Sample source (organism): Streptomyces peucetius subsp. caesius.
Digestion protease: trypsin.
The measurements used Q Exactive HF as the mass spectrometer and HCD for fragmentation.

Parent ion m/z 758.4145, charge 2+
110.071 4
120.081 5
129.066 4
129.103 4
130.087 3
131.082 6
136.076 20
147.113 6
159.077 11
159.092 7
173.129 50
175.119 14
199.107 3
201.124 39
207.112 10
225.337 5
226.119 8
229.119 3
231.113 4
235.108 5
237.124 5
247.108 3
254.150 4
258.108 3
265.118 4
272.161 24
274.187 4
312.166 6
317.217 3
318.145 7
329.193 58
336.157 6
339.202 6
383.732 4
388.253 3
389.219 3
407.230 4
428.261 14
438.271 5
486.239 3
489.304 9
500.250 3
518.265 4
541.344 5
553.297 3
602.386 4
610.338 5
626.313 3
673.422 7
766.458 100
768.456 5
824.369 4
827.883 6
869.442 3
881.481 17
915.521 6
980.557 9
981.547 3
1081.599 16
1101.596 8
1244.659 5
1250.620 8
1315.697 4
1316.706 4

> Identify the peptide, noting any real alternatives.
  SIAYTVDPQLVPGR, almost certain

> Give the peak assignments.
766.46: y7+
329.19: y3+
173.13: a2+
201.12: b2+
272.16: b3+
136.08: immonium Y
881.48: y8+
1081.60: y10+
428.26: y4+
175.12: y1+
207.11: internal AY-CO
980.56: y9+
226.12: internal PQ
318.15: internal AYT-H2O
312.17: y3-NH3+
336.16: internal AYT
339.20: internal PQL
1244.66: y11+
438.27: internal PQLV
235.11: internal AY
541.34: y5+
237.12: internal YT-CO
1316.71: y12+ M+1
254.15: b3-H2O+
518.27: b5-H2O+
265.12: internal YT
383.73: y7++
1315.70: y12+
247.11: internal YT-H2O

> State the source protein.
Putative cytochrome P450 (cyp0831, Q70AR7), residues 161 to 174.

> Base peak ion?
You are looking at y7+ at m/z 766.458, which corresponds to the last 7 residues (PQLVPGR), charge 1+.